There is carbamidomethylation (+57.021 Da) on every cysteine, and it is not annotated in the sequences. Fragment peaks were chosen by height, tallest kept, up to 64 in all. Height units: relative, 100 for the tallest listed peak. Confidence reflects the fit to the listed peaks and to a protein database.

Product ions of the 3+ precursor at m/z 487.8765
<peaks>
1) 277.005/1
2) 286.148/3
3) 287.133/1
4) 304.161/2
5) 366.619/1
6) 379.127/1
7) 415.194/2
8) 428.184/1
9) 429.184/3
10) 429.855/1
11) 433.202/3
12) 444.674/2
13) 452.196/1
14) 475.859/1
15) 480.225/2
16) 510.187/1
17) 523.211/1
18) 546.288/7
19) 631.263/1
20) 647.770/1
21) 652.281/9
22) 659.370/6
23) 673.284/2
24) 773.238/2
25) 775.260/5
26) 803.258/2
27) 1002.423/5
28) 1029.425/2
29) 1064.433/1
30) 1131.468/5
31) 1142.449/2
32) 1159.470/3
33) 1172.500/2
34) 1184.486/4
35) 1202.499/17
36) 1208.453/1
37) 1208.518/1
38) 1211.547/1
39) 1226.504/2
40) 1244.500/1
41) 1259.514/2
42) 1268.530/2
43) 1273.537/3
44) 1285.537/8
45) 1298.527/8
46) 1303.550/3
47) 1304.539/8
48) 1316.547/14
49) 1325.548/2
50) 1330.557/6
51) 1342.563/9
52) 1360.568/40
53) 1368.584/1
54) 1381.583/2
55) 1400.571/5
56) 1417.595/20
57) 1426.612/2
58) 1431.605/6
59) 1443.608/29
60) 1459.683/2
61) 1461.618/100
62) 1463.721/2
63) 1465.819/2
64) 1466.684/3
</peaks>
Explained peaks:
y2: 304.161
y3: 433.202
y4: 546.288
y5: 659.370
y9: 1131.468
y10: 1202.499
y11: 1303.550
y11^2: 652.281
y12: 1360.568
b8: 803.258
b10: 1029.425
y2-H2O: 286.148
y2-NH3: 287.133
y3-H2O: 415.194
y10-H2O: 1184.486
y11-H2O: 1285.537
y12-H2O: 1342.563
a8: 775.260
precursor: 1461.618
Match: TGTAEMSSILEER with a calcium ion in place of two protons (+37.947 Da); the site is not settled 90%
Species: Homo sapiens

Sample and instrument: The sample under study is from Homo sapiens. Sample details: strain: Caco-2; material: cells. Enzymatic digestion was performed using trypsin. Acquisition was done on Q Exactive. Note that fragments of known charge are reported as if singly charged.